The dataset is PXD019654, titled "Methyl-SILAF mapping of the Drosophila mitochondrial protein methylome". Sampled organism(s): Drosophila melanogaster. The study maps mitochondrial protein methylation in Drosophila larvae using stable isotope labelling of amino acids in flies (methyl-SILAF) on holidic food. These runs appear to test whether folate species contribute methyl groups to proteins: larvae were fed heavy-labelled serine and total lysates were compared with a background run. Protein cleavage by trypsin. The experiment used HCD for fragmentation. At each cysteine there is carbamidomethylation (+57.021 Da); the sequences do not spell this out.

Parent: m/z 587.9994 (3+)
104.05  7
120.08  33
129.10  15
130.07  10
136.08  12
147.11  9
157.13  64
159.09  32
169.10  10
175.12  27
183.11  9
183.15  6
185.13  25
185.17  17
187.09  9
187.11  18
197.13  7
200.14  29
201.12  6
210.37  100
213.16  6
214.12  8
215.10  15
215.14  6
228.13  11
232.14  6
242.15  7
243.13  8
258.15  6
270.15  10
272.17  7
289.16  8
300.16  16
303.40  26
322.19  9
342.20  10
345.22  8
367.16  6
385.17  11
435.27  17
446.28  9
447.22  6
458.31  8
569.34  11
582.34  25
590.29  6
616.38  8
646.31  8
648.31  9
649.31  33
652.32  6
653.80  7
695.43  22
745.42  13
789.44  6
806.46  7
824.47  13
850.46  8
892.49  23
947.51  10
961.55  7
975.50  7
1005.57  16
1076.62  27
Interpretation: ALDVTSVAIFEGINKGK (high, 99%)
Calculated mass: 1760.9672 Da
Precursor mass error: +5.2 ppm
Matched intensity: 31%
Neutral mass: 1760.976 Da
Peak identities: 120.08 -> imm. F, 129.10 -> y1-H2O, 147.11 -> y1, 157.13 -> a2, 185.13 -> b2, 187.11 -> y2-NH3, 258.15 -> int(SVA), 300.16 -> b3, 446.28 -> y4, 447.22 -> int(IFEG), 616.38 -> y6, 745.42 -> y7, 789.44 -> y15 2+, 892.49 -> y8, 1005.57 -> y9, 1076.62 -> y10